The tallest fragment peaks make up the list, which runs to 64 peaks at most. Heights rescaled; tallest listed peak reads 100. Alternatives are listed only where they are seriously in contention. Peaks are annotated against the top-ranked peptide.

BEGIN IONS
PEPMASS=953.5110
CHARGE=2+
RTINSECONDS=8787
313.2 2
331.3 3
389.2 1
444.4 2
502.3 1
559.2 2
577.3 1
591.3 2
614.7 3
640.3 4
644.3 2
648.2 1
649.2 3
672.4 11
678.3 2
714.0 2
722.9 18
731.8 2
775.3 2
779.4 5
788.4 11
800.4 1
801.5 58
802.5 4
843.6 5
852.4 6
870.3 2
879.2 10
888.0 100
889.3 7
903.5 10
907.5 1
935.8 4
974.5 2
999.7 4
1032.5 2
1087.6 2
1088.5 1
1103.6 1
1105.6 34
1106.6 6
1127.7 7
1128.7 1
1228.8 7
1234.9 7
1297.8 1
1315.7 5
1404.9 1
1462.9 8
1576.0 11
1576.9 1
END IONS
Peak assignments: y3 +QAL 331.3; y4 +L 444.4; y6 +SF 678.3; y7 +T 779.4; y10 +PTQ 1105.6; y11 +E 1234.9; b5 672.4; b6 +E 801.5; b8 +PT 999.7; b9 +Q 1127.7; b10 +T 1228.8; b11 +S 1315.7; b12 +F 1462.9; b13 +L 1576.0; y10-H2O 1087.6; b11-H2O 1297.8; b6 isotope 802.5; y10-H2O isotope 1088.5; y10 isotope 1106.6; b9 isotope 1128.7; b13 isotope 1576.9
Best candidate: [TMT6plex]-GNTGLEPTQTSFLQAL
Estimated probability: 0.99
PTMs: a TMT 6/10/11-plex tag on the N-terminus; Elemental formula: C81[13C]4H137N20[15N]O28; Monoisotopic mass: 1905.0046 Da; Precursor mass error: +1.5 ppm; Cleavages seen: 8 of 15; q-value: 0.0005; Taxon: Paratrimastix pyriformis; Measured neutral mass: 1905.007 Da; Termini: one end was not made by the enzyme; Order taken from the database: G1-L5, P7-T8, Q14-L16

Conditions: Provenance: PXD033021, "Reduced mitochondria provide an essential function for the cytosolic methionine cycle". This sample is of Paratrimastix pyriformis origin. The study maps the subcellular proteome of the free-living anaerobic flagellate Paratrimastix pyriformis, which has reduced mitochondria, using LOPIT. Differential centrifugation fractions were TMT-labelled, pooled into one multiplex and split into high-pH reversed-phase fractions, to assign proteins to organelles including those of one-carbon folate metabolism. Recorded for this sample: material: cells; tmt channels: differential centrifugation subcellular fractions (LOPIT). Proteolysis: trypsin. Mass spectrometer Orbitrap Fusion, fragmentation CID. The fragment scans are low resolution (about ±0.5 m/z).